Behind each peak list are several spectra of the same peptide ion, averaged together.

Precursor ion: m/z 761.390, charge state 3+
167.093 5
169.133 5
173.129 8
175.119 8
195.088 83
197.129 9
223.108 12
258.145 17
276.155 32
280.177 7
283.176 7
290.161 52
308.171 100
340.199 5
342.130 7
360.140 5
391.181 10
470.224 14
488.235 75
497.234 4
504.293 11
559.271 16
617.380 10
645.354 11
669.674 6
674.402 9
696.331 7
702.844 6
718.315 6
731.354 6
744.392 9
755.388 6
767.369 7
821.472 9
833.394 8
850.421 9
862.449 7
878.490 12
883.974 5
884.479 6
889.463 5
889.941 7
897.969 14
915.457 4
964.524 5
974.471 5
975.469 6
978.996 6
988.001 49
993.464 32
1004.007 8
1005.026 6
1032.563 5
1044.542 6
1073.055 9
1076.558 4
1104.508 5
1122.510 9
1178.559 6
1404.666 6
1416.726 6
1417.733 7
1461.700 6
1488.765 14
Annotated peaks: 276.155 y2 +EK; 391.181 y3 +N[+0.9840]; 488.235 y4 +P; 559.271 y5 +A; 696.331 y6 +H; 767.369 y7 +A; 993.464 y9 +PE; 497.234 y9(2+); 1122.510 y10 +E; 1404.666 y13 +PGK; 702.844 y13(2+); 1461.700 y14 +G; 731.354 y14(2+); 833.394 y16(2+) +GF; 889.941 y17(2+) +I; 988.001 y19(2+) +PV; 1044.542 y20(2+) +I; 1073.055 y21(2+) +G; 195.088 b2 +HG; 308.171 b3 +I; 504.293 b5 +PV; 617.380 b6 +I; 674.402 b7 +G; 821.472 b8 +F; 878.490 b9 +G; 1032.563 b11 +PG; 645.354 b13(2+) +KE; 862.449 b17(2+); 897.969 b18(2+) +A; 1004.007 b20(2+) +PN[+0.9840]; 258.145 y2-H2O; 470.224 y4-H2O; 1104.508 y10-H2O; 978.996 y19-H2O(2+); 290.161 b3-H2O; 889.463 b18-NH3(2+); 167.093 a2; 280.177 a3; 755.388 parent-H2O(3+); 169.133 PV-CO internal; 197.129 PV internal; 283.176 PGK internal; 340.199 GPGK internal; 342.130 PN[+0.9840]E internal
Call: HGIPVIGFGPGKEPEAHAPN[+0.9840]EK
Assignment confidence: 0.99
Mods: deamidation on N20
Elemental formula: C103H156N28O31
Monoisotopic mass: 2281.1491 Da
Intensity explained: 84%
Organism: Escherichia coli

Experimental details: Taxonomy: Escherichia coli. The technique used to fragment the peptides was HCD.